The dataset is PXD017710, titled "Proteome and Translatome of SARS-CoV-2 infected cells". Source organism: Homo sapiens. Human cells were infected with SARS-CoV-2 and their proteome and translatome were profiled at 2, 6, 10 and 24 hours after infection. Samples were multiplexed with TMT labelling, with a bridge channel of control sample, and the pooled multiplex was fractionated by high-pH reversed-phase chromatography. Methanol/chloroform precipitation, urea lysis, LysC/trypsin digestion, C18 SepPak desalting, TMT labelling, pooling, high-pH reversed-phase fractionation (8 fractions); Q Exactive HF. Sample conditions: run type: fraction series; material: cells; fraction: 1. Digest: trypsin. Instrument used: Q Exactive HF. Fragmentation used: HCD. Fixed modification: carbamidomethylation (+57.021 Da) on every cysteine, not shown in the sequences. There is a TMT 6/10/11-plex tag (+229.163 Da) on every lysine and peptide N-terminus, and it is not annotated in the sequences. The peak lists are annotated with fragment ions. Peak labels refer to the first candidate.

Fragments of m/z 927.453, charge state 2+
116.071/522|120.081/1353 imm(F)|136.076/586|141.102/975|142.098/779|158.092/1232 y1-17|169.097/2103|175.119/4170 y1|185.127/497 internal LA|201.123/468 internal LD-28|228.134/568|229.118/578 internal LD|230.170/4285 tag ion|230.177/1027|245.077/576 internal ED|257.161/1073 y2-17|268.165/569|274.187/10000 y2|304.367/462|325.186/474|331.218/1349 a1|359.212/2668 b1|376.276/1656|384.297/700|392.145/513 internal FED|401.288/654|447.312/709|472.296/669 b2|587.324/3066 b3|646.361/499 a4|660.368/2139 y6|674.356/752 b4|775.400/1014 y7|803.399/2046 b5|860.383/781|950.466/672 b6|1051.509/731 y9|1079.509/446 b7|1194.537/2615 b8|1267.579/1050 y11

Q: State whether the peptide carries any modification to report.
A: None.

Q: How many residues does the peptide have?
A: 14 residues long.

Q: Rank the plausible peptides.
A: ELDSEFEDLASDVR
Estimated confidence: 99%
Lower-ranked matches: -